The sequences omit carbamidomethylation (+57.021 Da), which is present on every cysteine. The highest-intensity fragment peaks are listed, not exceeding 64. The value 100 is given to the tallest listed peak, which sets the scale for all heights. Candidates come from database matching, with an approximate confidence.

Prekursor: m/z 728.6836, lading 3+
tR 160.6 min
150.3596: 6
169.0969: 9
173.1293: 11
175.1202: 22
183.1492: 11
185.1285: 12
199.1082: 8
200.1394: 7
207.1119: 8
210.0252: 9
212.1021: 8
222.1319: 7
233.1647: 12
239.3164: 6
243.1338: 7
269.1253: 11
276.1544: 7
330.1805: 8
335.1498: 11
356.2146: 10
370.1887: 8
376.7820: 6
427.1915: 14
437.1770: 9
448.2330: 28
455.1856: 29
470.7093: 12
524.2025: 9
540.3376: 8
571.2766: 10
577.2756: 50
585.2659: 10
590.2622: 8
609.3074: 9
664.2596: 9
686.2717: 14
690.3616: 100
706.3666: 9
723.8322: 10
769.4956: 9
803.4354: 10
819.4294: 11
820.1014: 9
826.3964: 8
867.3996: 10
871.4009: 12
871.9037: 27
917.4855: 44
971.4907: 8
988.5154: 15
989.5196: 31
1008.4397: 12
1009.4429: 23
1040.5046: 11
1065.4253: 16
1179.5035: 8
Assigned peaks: y1 +R 175.1202, y2 +C 335.1498, y3 +L 448.2330, y4 +E 577.2756, y5 +L 690.3616, y6 +I 803.4354, y7 +N 917.4855, y8 +A 988.5154, b5 455.1856, y8-NH3 971.4907, b5-H2O 437.1770, b7-NH3 664.2596, b11-H2O 1065.4253, b12-NH3 1179.5035, a5 427.1915, int LA 185.1285, int PN 212.1021, int LE 243.1338, int GPN 269.1253, int ILE 356.2146
Peptide: EGGPNPENNSSLANILELCR
Reliability: good, 90%
Modified residues: only the fixed ones
Mass error: +0.6 ppm
Intensity explained: 52%
Bonds covered: 9 of 19
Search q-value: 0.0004
Protein: Translational activator of cytochrome c oxidase 1 (Taco1, Q8K0Z7)
Neutral mass: 2183.029 Da
Order not shown by the fragments: E1-N5, P6-L12

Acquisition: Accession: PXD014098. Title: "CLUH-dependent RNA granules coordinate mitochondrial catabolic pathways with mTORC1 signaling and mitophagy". Origin (species): Mus musculus. Experimental condition: material: primary hepatocytes; genotype: liver-specific Cluh knockout. Proteins were proteolysed with trypsin. Note that the data were acquired on Q Exactive with HCD fragmentation.